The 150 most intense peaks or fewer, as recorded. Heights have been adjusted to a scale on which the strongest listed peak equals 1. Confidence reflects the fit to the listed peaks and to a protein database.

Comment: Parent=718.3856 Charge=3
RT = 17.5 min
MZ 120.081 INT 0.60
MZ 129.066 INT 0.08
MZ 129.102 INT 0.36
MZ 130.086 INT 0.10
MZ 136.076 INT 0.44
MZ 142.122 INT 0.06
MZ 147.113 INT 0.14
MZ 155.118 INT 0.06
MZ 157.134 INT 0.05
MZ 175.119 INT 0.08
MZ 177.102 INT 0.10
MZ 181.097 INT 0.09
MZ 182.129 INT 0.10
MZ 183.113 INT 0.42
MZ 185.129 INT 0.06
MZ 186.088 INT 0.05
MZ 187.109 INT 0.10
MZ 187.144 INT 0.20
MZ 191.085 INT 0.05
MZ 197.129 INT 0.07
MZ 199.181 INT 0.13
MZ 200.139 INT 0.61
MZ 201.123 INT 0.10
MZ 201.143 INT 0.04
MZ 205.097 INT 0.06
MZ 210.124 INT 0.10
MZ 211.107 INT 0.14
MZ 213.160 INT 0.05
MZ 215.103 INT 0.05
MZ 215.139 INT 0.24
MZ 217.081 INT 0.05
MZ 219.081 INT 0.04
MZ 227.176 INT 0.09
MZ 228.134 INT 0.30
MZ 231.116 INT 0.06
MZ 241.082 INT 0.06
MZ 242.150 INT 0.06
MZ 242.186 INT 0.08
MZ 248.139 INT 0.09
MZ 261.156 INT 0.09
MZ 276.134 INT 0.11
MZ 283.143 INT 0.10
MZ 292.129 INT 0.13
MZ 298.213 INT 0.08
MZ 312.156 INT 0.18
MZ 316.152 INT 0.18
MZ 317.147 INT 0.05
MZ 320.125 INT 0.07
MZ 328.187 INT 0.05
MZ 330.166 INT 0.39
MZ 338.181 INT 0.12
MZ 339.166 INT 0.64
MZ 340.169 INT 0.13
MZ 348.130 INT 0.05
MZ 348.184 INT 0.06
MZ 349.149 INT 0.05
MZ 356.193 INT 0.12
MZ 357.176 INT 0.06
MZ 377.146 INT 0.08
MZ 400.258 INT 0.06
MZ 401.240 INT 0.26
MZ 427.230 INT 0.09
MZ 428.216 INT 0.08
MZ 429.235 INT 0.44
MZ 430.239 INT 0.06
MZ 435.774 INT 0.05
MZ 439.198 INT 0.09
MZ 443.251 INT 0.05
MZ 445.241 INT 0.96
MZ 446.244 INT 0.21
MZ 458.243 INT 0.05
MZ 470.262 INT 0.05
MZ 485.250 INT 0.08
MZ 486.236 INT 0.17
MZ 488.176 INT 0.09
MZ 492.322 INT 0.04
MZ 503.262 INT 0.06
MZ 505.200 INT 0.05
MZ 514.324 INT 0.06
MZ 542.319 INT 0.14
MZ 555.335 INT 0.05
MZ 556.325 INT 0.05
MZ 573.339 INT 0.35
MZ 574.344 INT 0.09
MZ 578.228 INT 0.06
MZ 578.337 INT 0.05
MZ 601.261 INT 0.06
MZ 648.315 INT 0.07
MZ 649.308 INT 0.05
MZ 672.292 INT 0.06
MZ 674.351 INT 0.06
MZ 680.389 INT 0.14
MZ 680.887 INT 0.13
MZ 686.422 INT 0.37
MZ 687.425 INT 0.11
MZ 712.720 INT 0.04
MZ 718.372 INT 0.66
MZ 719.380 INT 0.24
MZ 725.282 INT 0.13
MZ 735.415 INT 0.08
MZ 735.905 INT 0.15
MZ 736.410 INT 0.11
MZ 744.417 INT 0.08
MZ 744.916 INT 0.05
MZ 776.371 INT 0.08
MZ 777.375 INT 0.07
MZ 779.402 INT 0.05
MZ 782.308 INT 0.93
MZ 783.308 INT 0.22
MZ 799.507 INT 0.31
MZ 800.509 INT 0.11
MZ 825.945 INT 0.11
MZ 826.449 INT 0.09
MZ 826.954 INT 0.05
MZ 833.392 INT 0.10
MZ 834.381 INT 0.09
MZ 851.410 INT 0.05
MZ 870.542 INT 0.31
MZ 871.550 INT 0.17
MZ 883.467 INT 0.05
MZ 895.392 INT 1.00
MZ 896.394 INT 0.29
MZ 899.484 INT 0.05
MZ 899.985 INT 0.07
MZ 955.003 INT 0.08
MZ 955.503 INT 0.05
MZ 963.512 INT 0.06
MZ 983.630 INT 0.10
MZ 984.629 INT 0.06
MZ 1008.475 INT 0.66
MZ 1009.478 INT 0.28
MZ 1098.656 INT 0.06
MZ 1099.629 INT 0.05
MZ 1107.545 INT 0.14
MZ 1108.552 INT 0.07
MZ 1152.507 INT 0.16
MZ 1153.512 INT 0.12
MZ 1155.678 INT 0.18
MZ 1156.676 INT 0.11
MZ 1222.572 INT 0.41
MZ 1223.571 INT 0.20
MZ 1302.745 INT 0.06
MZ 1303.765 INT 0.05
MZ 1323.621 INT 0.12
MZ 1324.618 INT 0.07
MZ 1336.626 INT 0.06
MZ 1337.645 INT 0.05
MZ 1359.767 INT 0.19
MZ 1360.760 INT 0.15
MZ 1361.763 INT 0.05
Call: QVQFYQGFGDLAILKPSNK, 0.99
Mods: none; Formula: C100H153N25O28; Theoretical neutral mass: 2152.1317 Da; Error: +1.5 ppm; Bonds covered: 17 of 18; Precursor neutral mass: 2152.135 Da; Residues whose order the peaks leave open: Q1-V2
Interpreted peaks: 120.081 is F immonium; 129.102 is y1-18; 130.086 is y1-17; 136.076 is Y immonium; 147.113 is y1; 157.134 is internal LA-28; 177.102 is internal GF-28; 185.129 is internal LA; 186.088 is internal QG; 199.181 is internal IL-28; 200.139 is a2; 201.143 is a2 13C; 205.097 is internal GF; 210.124 is b2-18; 211.107 is b2-17; 227.176 is internal IL; 228.134 is b2; 242.186 is internal LK; 248.139 is internal QF-28; 261.156 is y2; 276.134 is internal QF; 292.129 is internal YQ; 298.213 is internal LAI; 320.125 is internal FGD; 338.181 is b3-18; 339.166 is b3-17; 340.169 is b3-17 13C; 348.184 is y3; 349.149 is internal YQG; 356.193 is b3; 357.176 is internal GDLA; 377.146 is internal GFGD; 400.258 is y7^2+; 427.230 is y4-18; 428.216 is y4-17; 435.774 is y8^2+; 439.198 is internal QFY; 445.241 is y4; 446.244 is y4 13C; 485.250 is b4-18; 486.236 is b4-17; 492.322 is y9^2+; 503.262 is b4; 573.339 is y5; 574.344 is y5 13C; 578.337 is y11^2+; 648.315 is b5-18; 649.308 is b5-17; 680.389 is y13^2+; 680.887 is y13^2+ 13C; 686.422 is y6; 687.425 is y6 13C; 735.415 is y14-18^2+; 735.905 is y14-17^2+; 736.410 is y14-17^2+ 13C; 744.417 is y14^2+; 744.916 is y14^2+ 13C; 776.371 is b6-18; 777.375 is b6-18 13C; 799.507 is y7; 800.509 is y7 13C; 825.945 is y15^2+; 826.449 is y15^2+ 13C; 826.954 is y15^2+ 13C2; 833.392 is b7-18; 834.381 is b7-17; 851.410 is b7; 870.542 is y8; 871.550 is y8 13C; 899.484 is y16^2+; 899.985 is y16^2+ 13C; 955.003 is y17-17^2+; 955.503 is y17-17^2+ 13C; 963.512 is y17^2+; 983.630 is y9; 984.629 is y9 13C; 1098.656 is y10; 1152.507 is b10-18; 1153.512 is b10-18 13C; 1155.678 is y11; 1156.676 is y11 13C; 1302.745 is y12; 1336.626 is b12-18; 1359.767 is y13; 1360.760 is y13 13C; 1361.763 is y13 13C2

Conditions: Sample details: strain: H9c2. Proteolysis: trypsin. Fragmentation type: HCD.